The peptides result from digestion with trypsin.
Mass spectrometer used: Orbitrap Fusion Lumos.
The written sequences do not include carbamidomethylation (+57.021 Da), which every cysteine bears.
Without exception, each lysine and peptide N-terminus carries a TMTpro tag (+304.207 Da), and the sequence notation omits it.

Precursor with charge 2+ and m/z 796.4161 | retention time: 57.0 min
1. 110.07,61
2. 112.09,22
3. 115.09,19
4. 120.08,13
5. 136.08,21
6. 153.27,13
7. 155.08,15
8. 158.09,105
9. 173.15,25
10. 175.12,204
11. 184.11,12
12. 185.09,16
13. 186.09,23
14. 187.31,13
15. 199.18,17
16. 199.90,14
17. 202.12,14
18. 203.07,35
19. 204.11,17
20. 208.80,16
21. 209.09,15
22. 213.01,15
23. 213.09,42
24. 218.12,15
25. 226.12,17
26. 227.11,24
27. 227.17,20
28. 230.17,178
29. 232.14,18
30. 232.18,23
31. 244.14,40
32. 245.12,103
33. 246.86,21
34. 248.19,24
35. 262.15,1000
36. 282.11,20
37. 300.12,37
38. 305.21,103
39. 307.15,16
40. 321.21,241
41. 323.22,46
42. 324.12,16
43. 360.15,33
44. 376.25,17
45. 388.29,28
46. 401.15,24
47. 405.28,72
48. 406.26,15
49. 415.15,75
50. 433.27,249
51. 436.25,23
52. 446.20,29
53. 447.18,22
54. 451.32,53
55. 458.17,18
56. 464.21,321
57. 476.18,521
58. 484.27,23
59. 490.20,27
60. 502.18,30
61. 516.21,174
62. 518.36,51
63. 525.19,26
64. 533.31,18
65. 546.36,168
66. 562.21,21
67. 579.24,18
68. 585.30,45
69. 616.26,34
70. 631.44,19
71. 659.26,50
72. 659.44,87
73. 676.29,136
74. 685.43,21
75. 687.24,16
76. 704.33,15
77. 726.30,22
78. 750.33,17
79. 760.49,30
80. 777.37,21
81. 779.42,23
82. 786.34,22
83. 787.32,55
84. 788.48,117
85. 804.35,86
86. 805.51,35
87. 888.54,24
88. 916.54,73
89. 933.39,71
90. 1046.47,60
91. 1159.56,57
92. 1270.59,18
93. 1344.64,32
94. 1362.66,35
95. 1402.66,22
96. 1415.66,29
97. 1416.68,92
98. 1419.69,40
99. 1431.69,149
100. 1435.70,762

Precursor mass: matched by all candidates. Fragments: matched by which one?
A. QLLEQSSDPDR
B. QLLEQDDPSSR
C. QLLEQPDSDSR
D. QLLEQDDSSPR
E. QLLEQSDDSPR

Choice C (QLLEQPDSDSR). A count of matched b and y ions gives 11 for A, 12 for B, 14 for C, 11 for D and 11 for E.

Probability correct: 99%
Matched peaks:
112.09  imm. R-NH3
158.09  y1-NH3
175.12  y1
185.09  internal PD-CO
199.18  internal LL-CO
203.07  internal DS
213.09  internal PD
226.12  internal QP
227.17  internal LL
244.14  y2-H2O
245.12  y2-NH3
262.15  y2
282.11  internal PDS-H2O
300.12  internal PDS
305.21  tag ion
360.15  y3-NH3
405.28  a1
415.15  internal PDSD
433.27  b1
446.20  y4-H2O
447.18  y4-NH3
464.21  y4
484.27  internal LLEQ
502.18  internal PDSDS
518.36  a2
546.36  b2
562.21  y5-NH3
579.24  y5
631.44  a3
659.26  y6-NH3
659.44  b3
676.29  y6
760.49  a4
786.34  y7-H2O
787.32  y7-NH3
788.48  b4
804.35  y7
888.54  a5
916.54  b5
933.39  y8
1046.47  y9
1159.56  y10